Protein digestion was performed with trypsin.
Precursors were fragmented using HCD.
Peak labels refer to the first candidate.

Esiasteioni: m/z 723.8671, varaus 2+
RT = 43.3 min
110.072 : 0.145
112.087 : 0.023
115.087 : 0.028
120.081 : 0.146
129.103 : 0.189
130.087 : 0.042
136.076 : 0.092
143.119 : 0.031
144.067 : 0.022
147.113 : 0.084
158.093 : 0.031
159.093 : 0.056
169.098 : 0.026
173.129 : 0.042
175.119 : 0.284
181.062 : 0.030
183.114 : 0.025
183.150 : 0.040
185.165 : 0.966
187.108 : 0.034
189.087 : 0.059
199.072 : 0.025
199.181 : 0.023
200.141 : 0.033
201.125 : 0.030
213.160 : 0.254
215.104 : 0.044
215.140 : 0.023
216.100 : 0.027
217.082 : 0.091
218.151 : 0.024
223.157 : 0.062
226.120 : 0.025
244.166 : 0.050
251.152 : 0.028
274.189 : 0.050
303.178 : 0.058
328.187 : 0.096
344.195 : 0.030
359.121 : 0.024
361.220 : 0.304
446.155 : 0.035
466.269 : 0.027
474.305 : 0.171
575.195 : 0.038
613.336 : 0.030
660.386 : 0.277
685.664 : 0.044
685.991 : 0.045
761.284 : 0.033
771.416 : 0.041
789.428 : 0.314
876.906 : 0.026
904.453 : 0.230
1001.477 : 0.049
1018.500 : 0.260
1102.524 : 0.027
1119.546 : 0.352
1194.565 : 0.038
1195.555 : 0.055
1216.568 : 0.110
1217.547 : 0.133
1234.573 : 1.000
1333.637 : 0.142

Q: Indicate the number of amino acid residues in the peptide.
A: Its length is 12 residues.

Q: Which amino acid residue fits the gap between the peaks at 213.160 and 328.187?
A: Observed difference: 115.027. Matching residue: aspartate (D). Residue mass: 115.027.

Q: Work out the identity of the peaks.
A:
mz,ion
175.119,y1 +R
274.189,y2 +V
361.220,y3 +S
474.305,y4 +I
660.386,y5 +W
789.428,y6 +E
904.453,y7 +D
1018.500,y8 +N
1119.546,y9 +T
1234.573,y10 +D
1333.637,y11 +V
213.160,b2 +IV
328.187,b3 +D
158.093,y1-NH3
344.195,y3-NH3
771.416,y6-H2O
1001.477,y8-NH3
1102.524,y9-NH3
1216.568,y10-H2O
1217.547,y10-NH3
185.165,a2
169.098,int(SV-H2O)
173.129,int(IS-CO)
183.114,int(IS-H2O)
187.108,int(SV)
189.087,int(DT-CO)
199.072,int(DT-H2O)
201.125,int(IS)
215.104,int(VD)
216.100,int(TN)
217.082,int(DT)
359.121,int(NDE)
446.155,int(DTND)
112.087,imm R-NH3
159.093,imm W

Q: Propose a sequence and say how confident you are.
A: IVDTNDEWISVR (confident, 99%)